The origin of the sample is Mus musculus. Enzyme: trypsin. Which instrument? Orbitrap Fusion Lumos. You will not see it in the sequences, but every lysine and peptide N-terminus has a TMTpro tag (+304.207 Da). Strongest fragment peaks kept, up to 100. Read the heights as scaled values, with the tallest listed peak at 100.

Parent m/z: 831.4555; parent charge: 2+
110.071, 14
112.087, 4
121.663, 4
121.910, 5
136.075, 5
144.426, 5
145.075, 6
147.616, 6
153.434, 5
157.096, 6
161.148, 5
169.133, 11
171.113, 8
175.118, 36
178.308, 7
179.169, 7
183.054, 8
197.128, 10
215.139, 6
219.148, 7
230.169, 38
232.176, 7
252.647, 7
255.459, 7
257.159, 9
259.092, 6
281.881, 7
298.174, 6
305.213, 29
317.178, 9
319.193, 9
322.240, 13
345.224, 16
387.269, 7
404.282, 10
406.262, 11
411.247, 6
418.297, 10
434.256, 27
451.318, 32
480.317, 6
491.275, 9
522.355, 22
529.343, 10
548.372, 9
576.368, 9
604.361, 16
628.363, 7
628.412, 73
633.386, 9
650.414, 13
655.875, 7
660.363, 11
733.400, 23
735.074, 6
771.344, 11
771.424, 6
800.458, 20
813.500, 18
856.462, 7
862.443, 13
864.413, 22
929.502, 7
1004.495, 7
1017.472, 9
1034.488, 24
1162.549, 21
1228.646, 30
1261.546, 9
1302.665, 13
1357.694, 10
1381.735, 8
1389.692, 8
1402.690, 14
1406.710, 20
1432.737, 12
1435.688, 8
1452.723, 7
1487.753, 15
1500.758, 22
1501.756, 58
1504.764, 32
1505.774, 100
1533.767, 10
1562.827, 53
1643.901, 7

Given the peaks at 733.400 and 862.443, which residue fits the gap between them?
gap=129.043; residue=glutamate (E); residue mass=129.043

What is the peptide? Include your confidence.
{"EGLEEGDQILRV": "very strong"}

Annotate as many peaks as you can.
387.269  y3
628.412  y5
800.458  y7
929.502  y8
1228.646  y11
434.256  b1
491.275  b2
604.361  b3
733.400  b4
862.443  b5
1034.488  b7
1162.549  b8
257.159  y2-NH3
406.262  a1
576.368  a3
112.087  R-NH3 immonium
305.213  intact tag

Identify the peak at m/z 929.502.
m/z 929.502 is labelled y8, which refers to the last 8 residues (EGDQILRV), charge 1+.